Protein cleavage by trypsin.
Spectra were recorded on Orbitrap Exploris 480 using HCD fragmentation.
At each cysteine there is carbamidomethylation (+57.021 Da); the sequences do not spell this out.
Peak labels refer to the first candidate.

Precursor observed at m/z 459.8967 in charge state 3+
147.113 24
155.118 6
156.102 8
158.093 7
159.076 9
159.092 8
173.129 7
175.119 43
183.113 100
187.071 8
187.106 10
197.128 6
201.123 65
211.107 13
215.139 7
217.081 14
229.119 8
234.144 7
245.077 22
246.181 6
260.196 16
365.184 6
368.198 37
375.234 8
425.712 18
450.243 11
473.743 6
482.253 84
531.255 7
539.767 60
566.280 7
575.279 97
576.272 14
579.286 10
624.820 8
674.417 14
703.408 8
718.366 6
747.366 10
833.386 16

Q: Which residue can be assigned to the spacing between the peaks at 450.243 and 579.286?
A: The gap amounts to 129.043; the matching residue is glutamate (E) at residue mass 129.043.

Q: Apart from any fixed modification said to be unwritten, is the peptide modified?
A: Nope.

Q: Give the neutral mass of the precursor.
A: Evaluating 3 × (m/z − 1.00728) gives 1376.668 Da.

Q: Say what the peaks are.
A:
m/z 175.119: y1+
m/z 450.243: y3+
m/z 579.286: y4+
m/z 368.198: y5++
m/z 425.712: y6++
m/z 482.253: y7++
m/z 539.767: y8++
m/z 575.279: y9++
m/z 624.820: y10++
m/z 229.119: b2+
m/z 158.093: y1-NH3+
m/z 718.366: y5-NH3+
m/z 833.386: y6-NH3+
m/z 473.743: y7-NH3++
m/z 531.255: y8-NH3++
m/z 566.280: y9-H2O++
m/z 211.107: b2-H2O+
m/z 201.123: a2+
m/z 159.076: AD-CO internal
m/z 187.071: AD internal

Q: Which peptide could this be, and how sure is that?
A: EVADLDREFQR
Probability: 0.99

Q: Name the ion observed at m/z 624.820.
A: You are looking at y10++ at m/z 624.820, which corresponds to the last 10 residues (VADLDREFQR), charge 2+.

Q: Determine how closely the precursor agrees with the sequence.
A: The theoretical value, m/z 459.8968, yields a relative error of -0.1 ppm.